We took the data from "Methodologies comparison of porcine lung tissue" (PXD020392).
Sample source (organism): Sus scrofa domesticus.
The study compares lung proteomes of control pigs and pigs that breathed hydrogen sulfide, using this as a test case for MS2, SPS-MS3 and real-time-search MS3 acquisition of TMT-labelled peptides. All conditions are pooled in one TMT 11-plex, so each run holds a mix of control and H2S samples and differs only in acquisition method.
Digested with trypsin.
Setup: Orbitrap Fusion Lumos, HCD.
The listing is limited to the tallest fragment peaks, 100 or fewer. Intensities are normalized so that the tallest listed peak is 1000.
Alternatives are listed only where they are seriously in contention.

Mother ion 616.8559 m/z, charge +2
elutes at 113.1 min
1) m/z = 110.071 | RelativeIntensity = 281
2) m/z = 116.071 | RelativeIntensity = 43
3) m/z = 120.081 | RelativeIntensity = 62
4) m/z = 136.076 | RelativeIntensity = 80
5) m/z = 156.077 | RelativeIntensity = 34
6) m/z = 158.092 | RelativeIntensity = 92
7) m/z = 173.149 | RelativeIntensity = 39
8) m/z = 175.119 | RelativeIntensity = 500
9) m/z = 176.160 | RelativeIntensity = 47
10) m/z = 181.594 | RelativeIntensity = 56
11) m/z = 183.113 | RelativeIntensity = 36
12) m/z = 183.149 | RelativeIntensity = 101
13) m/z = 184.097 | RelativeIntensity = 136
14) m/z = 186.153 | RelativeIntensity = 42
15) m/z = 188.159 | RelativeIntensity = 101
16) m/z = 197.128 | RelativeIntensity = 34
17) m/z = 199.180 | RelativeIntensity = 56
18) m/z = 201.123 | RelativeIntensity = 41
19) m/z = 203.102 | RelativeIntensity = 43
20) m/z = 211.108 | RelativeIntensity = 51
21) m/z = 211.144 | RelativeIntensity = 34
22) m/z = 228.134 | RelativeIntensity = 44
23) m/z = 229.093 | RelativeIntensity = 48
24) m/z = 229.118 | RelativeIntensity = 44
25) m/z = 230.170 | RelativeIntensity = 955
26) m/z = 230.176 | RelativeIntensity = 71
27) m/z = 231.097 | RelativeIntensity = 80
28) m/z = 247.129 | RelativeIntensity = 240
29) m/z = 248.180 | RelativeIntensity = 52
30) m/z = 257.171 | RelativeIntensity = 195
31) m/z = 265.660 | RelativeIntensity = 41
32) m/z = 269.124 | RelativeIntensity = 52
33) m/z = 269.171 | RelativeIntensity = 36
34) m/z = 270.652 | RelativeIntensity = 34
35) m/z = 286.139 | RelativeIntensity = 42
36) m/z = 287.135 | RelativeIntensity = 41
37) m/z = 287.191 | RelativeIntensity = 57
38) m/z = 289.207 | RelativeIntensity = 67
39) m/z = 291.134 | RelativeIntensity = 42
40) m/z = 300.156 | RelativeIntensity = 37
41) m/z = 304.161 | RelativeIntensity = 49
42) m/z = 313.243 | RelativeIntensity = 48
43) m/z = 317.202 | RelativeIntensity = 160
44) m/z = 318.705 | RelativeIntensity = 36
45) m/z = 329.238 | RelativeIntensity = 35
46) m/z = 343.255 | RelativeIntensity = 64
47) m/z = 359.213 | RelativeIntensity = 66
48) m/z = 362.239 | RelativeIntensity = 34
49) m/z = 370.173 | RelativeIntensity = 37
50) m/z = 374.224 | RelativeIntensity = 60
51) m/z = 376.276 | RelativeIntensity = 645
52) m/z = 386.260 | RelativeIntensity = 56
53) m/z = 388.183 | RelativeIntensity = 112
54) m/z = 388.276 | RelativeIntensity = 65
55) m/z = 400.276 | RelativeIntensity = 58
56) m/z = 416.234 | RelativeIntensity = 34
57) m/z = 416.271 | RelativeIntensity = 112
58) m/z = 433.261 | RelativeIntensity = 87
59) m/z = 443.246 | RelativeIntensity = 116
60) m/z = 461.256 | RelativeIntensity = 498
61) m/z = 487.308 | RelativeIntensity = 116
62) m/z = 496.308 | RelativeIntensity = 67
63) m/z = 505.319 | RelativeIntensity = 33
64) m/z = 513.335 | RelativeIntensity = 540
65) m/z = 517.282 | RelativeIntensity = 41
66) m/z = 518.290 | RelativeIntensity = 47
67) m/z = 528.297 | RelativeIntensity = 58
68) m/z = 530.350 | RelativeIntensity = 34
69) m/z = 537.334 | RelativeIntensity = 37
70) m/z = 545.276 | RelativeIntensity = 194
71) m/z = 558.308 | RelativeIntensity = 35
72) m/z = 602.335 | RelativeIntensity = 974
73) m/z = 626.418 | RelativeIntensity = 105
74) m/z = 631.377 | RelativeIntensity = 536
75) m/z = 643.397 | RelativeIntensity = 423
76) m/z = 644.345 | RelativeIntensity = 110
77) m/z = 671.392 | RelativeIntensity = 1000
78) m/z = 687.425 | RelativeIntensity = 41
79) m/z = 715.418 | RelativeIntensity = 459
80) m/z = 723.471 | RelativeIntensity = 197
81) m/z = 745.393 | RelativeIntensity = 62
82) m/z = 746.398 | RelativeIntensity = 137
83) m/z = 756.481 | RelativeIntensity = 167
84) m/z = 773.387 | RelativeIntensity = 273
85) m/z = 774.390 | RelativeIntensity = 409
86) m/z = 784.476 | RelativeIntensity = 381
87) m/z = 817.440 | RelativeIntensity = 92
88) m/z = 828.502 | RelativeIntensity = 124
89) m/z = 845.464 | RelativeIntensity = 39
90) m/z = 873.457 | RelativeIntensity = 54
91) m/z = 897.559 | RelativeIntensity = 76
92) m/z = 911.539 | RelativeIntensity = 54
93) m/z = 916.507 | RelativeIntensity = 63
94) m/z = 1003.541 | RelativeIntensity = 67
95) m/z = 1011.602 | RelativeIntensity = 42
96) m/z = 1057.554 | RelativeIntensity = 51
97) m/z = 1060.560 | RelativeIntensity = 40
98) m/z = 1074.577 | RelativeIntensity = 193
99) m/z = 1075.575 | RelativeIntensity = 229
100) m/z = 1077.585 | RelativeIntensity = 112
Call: (+229.16)-SVADLITER
Confidence: 0.99
Chemical formula: C50[13C]4H94N13[15N]O18 | Theoretical neutral mass: 1231.6975 Da | Intensity explained: 34% | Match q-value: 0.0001 | Residues whose order the peaks leave open: none
Peak labels: 175.12 y1, 304.16 y2, 518.29 y4, 631.38 y5, 746.40 y6, 817.44 y7, 916.51 y8, 317.20 b1, 416.27 b2, 487.31 b3, 602.34 b4, 715.42 b5, 828.50 b6, 158.09 y1-NH3, 287.14 y2-NH3, 388.18 y3-NH3, 911.54 b7-H2O, 289.21 a1, 388.28 a2, 687.43 a5, 286.14 int. VAD, 300.16 int. ADL, 230.17 intact tag
Looks chimeric with: (+229.16)-GSSPLILNNPLHK(+229.16), charge 3, m/z 616.71; its peaks: 374.22 b2, 376.28 y1, 461.26 b3, 513.34 y2, 558.31 b4, 626.42 y3, 671.39 b5, 723.47 y4, 784.48 b6, 897.56 b7, 1011.60 b8